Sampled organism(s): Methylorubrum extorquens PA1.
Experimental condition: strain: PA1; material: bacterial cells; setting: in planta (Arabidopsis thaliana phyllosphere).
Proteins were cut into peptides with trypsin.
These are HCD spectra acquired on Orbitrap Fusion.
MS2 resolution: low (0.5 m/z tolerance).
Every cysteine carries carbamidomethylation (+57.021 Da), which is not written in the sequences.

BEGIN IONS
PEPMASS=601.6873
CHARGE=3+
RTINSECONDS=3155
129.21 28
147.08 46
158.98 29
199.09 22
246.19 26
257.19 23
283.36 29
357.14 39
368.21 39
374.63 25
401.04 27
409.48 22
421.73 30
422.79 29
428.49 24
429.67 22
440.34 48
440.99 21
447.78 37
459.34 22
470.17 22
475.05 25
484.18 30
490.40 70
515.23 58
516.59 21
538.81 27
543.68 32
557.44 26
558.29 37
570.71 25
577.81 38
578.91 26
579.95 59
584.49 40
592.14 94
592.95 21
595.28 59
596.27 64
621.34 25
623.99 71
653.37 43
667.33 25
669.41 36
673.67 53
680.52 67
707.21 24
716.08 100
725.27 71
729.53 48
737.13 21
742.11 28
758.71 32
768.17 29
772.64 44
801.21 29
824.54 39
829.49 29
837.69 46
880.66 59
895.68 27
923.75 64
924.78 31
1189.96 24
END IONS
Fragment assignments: y1 +K 147.08 | y5 557.44 | y8 +HEG 880.66 | y8(2+) 440.99 | y9(2+) +V 490.40 | b5 515.23 | b7 +PI 725.27 | b8 +V 824.54 | b9 +V 923.75 | b12(2+) +HEG 623.99 | b13(2+) +L 680.52 | b14(2+) +A 716.08 | b15(2+) +I 772.64 | b4-18 368.21 | b2 or y1-18 129.21 | b11(2+) or b6-17 595.28 | b9 13C 924.78
Rank 1: GATREPIVVHEGLAILK [99%]
Modified residues: none
Formula: C81H139N23O23
Monoisotopic mass: 1802.0414 Da
Backbone bonds with an ion: 9 of 16
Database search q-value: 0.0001
Measured neutral mass: 1802.040 Da